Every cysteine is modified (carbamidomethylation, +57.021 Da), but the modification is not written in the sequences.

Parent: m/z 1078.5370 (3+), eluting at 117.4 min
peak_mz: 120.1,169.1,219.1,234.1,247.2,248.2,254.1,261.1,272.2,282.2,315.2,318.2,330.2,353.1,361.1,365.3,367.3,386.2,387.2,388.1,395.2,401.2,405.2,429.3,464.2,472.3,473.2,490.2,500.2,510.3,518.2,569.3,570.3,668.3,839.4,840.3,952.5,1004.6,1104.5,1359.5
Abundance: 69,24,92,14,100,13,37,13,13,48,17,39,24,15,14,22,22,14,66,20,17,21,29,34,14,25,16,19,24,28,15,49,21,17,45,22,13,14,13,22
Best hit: FVASLPALIDSIEQDGHTCNLIGNVGFMSK - probable
Chemical formula: C142H225N37O45S2
Calculated mass: 3232.5897 Da
Intensity explained: 59%
Cleavages seen: 11 of 29
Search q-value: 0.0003
Measured neutral mass: 3232.589 Da
Order not fixed by the main ion series: F1-V2, P6-D10, S11-L21, G23-N24, G26-F27, S29-K30
Peak annotations:
120.1	imm F
219.1	a2
234.1	y2
247.2	b2
318.2	b3
365.3	y3
387.2	b4-H2O
388.1	b4-H2O isotope
405.2	b4
500.2	b5-H2O
518.2	b5
569.3	y5
570.3	y5 isotope
668.3	y6
839.4	y8
840.3	y8 isotope
952.5	y9
1104.5	y20++

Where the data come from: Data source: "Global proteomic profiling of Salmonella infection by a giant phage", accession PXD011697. The material is from Salmonella phage SPN3US. Experimental condition: material: cells; medium: M9CA medium with glucose. Digestion: trypsin. Tandem mass spectra were obtained on Orbitrap Fusion Lumos. Fragments were measured at unit resolution, so match them within 0.5 m/z.